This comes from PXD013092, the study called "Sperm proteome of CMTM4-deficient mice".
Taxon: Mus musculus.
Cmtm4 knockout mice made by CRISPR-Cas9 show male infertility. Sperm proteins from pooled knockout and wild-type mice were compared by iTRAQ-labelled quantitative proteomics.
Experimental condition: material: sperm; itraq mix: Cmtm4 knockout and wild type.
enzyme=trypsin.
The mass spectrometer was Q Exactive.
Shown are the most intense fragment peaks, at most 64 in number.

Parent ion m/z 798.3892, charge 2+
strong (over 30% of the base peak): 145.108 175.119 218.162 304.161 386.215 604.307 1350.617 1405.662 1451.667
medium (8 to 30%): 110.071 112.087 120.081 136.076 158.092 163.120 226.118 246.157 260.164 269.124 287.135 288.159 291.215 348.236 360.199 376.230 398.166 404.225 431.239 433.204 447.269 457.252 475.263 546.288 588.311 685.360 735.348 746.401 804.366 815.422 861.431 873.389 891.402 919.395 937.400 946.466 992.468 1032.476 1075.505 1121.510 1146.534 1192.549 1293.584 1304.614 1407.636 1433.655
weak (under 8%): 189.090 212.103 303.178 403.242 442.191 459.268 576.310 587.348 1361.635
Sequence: (itraq4)-TGTAEMS(fo)SILEER
Certainty: 60%
Alternatives: (itraq4)-TGTAEMSS(fo)ILEER, probability 30%
Localization is not certain.
Protein: ATP synthase F(1) complex subunit alpha, mitochondrial (Atp5f1a, Q03265)
Location: 46-58
Taxon: Mus musculus
Explained peaks for the leading candidate:
175.119: y1
304.161: y2
218.162: a1
604.307: b5
145.108: tag ion
386.215: b3-H2O
1350.617: y12
992.468: y8
1192.549: y10
1121.510: y9
246.157: b1
475.263: b4
158.092: y1-NH3
861.431: y7
404.225: b3
735.348: b6
919.395: b8-H2O
376.230: a3
546.288: y4
457.252: b4-H2O
287.135: y2-NH3
937.400: b8
746.401: y6
433.204: y3
447.269: a4
1293.584: y11
112.087: imm(R-NH3)
1032.476: b9-H2O
576.310: a5
303.178: b2